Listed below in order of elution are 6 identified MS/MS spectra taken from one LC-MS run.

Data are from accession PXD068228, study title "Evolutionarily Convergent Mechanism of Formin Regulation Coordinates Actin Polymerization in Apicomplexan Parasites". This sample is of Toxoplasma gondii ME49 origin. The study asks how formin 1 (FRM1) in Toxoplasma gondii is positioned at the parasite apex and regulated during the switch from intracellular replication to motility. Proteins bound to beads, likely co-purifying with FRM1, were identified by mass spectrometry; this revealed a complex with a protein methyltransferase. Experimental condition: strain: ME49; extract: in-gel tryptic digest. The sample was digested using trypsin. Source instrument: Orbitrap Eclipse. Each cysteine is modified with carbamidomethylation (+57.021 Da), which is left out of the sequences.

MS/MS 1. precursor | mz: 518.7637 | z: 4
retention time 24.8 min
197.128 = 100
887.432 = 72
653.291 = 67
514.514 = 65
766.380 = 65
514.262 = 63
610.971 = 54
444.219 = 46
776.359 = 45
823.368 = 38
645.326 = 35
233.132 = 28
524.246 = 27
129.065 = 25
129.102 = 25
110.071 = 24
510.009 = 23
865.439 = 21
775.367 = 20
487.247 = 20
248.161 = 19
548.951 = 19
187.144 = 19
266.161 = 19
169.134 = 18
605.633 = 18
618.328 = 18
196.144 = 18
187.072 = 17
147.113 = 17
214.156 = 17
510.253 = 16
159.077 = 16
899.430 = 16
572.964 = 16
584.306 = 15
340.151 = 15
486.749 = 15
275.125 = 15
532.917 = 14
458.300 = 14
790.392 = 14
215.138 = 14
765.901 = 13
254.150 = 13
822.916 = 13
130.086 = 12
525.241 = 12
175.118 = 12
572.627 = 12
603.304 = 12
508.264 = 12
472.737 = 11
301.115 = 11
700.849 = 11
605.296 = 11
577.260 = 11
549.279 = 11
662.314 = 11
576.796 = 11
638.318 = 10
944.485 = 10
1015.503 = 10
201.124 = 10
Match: QIDANLQHHKPGDCPLTK (prob. 0.99)
Calculated monoisotopic mass: 2071.0269 Da
Explained intensity: 64%
Protein: phosphoenolpyruvate carboxykinase (ATP) (TGME49_289650, A0A125YIU8)
Residues the ladder does not order: L6-Q7, P11-D13, P15-L16
What each peak is:
147.113 → y1
248.161 → y2
458.300 → y4
618.328 → y5
887.432 → y8
444.219 → y8++
508.264 → y9++
576.796 → y10++
645.326 → y11++
765.901 → y13++
822.916 → y14++
548.951 → y14+++
572.627 → y15+++
610.971 → y16+++
486.749 → y17++++
129.102 → y1-H2O
130.086 → y1-NH3
700.849 → y12-NH3++
340.151 → b3-NH3
524.246 → b5-H2O
638.318 → b6-NH3
766.380 → b7-NH3
584.306 → b10-H2O++
214.156 → a2
514.262 → prec-H2O++++
514.514 → prec-NH3++++
159.077 → internal DA-CO
187.072 → internal DA
187.144 → internal LT-CO
197.128 → internal LT-H2O
215.138 → internal LT
266.161 → internal HK
275.125 → internal HH
301.115 → internal DAN
110.071 → H immonium
572.964 → y15+++ 13C

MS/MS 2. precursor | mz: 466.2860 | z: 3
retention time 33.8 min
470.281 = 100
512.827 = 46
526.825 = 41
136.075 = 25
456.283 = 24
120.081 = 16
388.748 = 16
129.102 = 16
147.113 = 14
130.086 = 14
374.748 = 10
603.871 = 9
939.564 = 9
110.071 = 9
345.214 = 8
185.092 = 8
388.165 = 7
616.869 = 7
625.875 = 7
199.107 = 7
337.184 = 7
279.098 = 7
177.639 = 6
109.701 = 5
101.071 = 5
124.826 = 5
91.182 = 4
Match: RRPLGPVYIPTK (prob. 0.90)
Calculated monoisotopic mass: 1395.8351 Da
Explained intensity: 61%
Protein: AP2 domain transcription factor AP2XII-4 (AP2XII4, A0A125YU40)
Residues the ladder does not order: R1-V7, P10-T11
What each peak is:
147.113 → y1
345.214 → y3
388.748 → b7++
939.564 → b8
470.281 → b8++
526.825 → b9++
625.875 → b11++
129.102 → y1-H2O
130.086 → y1-NH3
616.869 → b11-H2O++
199.107 → internal PT
136.075 → Y immonium

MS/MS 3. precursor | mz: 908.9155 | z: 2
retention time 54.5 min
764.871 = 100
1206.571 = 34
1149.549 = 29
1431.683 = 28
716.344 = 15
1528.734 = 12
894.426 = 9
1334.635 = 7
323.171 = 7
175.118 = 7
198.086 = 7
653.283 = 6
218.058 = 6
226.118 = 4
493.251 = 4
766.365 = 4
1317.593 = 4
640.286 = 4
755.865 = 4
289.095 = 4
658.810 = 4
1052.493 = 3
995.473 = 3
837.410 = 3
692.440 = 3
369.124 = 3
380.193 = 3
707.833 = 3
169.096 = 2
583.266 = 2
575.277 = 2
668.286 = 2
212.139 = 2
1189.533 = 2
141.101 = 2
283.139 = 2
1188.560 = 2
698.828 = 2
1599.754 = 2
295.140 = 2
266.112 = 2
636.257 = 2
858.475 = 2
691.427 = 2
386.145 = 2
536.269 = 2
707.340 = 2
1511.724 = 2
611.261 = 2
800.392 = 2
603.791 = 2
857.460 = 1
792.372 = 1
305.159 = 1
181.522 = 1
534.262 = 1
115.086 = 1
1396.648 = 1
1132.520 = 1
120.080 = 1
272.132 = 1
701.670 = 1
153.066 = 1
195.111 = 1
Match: GCAPPQGPGTGALCGFNR (prob. 0.99)
Calculated monoisotopic mass: 1815.8145 Da
Explained intensity: 90%
Protein: AP2 domain transcription factor AP2X-7 (AP2X7, S8GDK2)
Residues the ladder does not order: G1-C2, G15-N17
What each peak is:
175.118 → y1
493.251 → y4
653.283 → y5
766.365 → y6
837.410 → y7
894.426 → y8
995.473 → y9
1052.493 → y10
1149.549 → y11
575.277 → y11++
1206.571 → y12
603.791 → y12++
1334.635 → y13
1431.683 → y14
716.344 → y14++
1528.734 → y15
764.871 → y15++
1599.754 → y16
800.392 → y16++
218.058 → b2
289.095 → b3
386.145 → b4
611.261 → b6
668.286 → b7
272.132 → y2-NH3
636.257 → y5-NH3
1132.520 → y11-NH3
1188.560 → y12-H2O
1189.533 → y12-NH3
1317.593 → y13-NH3
658.810 → y13-H2O++
707.340 → y14-H2O++
707.833 → y14-NH3++
1511.724 → y15-NH3
755.865 → y15-H2O++
583.266 → a6
640.286 → a7
141.101 → internal AP-CO
169.096 → internal AP
195.111 → internal PP
226.118 → internal PQ
283.139 → internal PQG
323.171 → internal PPQ
380.193 → internal PPQG
120.080 → F immonium

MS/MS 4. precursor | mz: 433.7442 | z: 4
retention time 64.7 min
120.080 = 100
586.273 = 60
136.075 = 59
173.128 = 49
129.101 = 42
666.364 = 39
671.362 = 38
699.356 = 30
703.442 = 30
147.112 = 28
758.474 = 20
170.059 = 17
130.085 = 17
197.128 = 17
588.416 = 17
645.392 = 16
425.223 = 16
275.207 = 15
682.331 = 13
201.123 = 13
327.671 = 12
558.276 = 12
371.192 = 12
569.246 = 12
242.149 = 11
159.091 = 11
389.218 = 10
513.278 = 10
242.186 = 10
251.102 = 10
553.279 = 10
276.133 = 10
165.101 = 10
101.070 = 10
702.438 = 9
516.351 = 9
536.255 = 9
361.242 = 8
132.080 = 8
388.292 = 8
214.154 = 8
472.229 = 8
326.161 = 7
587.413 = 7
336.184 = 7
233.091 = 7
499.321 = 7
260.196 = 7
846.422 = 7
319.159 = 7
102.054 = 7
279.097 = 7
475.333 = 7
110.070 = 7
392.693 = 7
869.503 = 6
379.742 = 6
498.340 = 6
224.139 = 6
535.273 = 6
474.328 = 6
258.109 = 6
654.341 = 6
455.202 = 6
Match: WRENLFQLEQLKK (prob. 0.99)
Calculated monoisotopic mass: 1730.9468 Da
Explained intensity: 53%
Protein: serine--tRNA ligase (TGME49_251690, A0A125YTP8)
Residues the ladder does not order: W1-E3
What each peak is:
147.112 → y1
275.207 → y2
388.292 → y3
516.351 → y4
645.392 → y5
758.474 → y6
379.742 → y6++
472.229 → b3
586.273 → b4
699.356 → b5
846.422 → b6
129.101 → y1-H2O
130.085 → y1-NH3
498.340 → y4-H2O
499.321 → y4-NH3
869.503 → y7-NH3
326.161 → b2-NH3
455.202 → b3-NH3
569.246 → b4-NH3
682.331 → b5-NH3
558.276 → a4
671.362 → a5
371.192 → internal QLE
389.218 → internal LFQ
513.278 → internal RENL
101.070 → Q immonium
102.054 → E immonium
120.080 → F immonium
159.091 → W immonium

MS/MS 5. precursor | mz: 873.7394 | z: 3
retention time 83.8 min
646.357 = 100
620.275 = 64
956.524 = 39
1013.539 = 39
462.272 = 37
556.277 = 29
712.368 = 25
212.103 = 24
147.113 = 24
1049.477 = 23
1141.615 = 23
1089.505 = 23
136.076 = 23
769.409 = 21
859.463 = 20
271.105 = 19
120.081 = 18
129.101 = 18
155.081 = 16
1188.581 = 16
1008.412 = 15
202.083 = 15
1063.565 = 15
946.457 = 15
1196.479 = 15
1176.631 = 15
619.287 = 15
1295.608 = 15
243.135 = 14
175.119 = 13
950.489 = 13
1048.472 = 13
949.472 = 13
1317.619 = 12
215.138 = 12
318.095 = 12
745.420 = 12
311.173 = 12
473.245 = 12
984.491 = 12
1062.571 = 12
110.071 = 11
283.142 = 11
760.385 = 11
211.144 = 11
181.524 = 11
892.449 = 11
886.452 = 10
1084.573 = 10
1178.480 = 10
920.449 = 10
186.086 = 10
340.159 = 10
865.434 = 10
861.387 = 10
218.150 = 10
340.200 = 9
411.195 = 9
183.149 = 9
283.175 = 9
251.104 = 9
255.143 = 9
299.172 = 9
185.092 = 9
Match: TSPLFDDDTGM[Oxidation]PGGAGAGPGGVPSPFAK (prob. 0.90)
Calculated monoisotopic mass: 2618.1959 Da
Explained intensity: 43%
Protein: DNA-directed RNA polymerase subunit beta (TGME49_258210, A0A125YPG6)
Residues the ladder does not order: T1-M11, P12-A15, P23-S24, P25-F26
What each peak is:
147.113 → y1
218.150 → y2
462.272 → y4
646.357 → y6
745.420 → y7
859.463 → y9
956.524 → y10
1013.539 → y11
1084.573 → y12
1141.615 → y13
712.368 → y17++
1196.479 → b11
129.101 → y1-H2O
1178.480 → b11-H2O
186.086 → internal GGA
212.103 → internal PGG
283.142 → internal PGGA
311.173 → internal PGGV
340.159 → internal PGGAG
411.195 → internal PGGAGA
120.081 → F immonium

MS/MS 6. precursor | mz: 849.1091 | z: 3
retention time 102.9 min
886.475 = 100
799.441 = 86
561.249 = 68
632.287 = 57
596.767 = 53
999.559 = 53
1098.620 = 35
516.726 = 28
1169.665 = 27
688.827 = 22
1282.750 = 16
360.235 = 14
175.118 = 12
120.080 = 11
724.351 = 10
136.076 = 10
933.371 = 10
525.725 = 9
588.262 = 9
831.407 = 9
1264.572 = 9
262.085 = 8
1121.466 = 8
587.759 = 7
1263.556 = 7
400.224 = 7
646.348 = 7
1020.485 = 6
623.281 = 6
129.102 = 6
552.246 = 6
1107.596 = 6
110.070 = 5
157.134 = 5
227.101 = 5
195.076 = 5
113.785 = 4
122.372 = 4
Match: NM[Oxidation]SSQTAQSVAAALAVLSPANATLGR (prob. 0.90)
Calculated monoisotopic mass: 2544.2966 Da
Explained intensity: 48%
Protein: RNA helicase (TGME49_221660, S8GJH3)
Residues the ladder does not order: N1-M2, S3-A13, P19-G25
What each peak is:
175.118 → y1
799.441 → y8
400.224 → y8++
886.475 → y9
999.559 → y10
1098.620 → y11
1169.665 → y12
1282.750 → y13
262.085 → b2
1263.556 → b13
933.371 → b9-H2O